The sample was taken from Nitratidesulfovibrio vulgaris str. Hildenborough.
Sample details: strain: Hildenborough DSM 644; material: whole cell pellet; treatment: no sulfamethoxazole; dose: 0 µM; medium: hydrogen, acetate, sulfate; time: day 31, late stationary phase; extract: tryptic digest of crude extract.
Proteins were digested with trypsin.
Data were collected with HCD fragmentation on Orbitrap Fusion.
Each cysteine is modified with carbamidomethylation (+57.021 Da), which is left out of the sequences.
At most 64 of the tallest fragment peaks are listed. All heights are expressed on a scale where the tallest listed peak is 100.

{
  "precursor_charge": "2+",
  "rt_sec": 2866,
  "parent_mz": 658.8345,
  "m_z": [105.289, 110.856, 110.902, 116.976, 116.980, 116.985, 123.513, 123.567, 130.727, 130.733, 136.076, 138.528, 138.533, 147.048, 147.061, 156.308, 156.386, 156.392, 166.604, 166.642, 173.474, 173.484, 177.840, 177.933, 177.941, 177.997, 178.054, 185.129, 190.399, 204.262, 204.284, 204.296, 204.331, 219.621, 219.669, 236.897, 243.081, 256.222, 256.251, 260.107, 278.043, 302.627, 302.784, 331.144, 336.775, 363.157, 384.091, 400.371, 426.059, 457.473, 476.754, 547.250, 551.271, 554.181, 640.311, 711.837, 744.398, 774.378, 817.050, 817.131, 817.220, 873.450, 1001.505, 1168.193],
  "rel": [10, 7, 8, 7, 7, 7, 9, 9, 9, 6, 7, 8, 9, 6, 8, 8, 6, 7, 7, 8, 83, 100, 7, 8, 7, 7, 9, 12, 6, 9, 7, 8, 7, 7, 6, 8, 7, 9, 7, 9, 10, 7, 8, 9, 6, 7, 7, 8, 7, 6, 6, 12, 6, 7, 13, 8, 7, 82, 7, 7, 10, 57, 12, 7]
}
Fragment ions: 547.250 [y5], 774.378 [y8 +GGI], 873.450 [y9 +V], 1001.505 [y10 +Q], 185.129 [b2 +IA], 640.311 [b7-NH3], 331.144 [AMQ internal]
ID: IAMQVGGIGDEAR
Confidence: fairly confident, 90%
Modifications: none; Chemical formula: C54H93N17O19S; Calculated mass: 1315.6554 Da; Share of listed intensity explained: 25%; Bond coverage: 5 of 12; Protein's organism: Nitratidesulfovibrio vulgaris; Measured neutral mass: 1315.654 Da; Order not fixed by the main ion series: I1-A2, G6-I8, G9-R13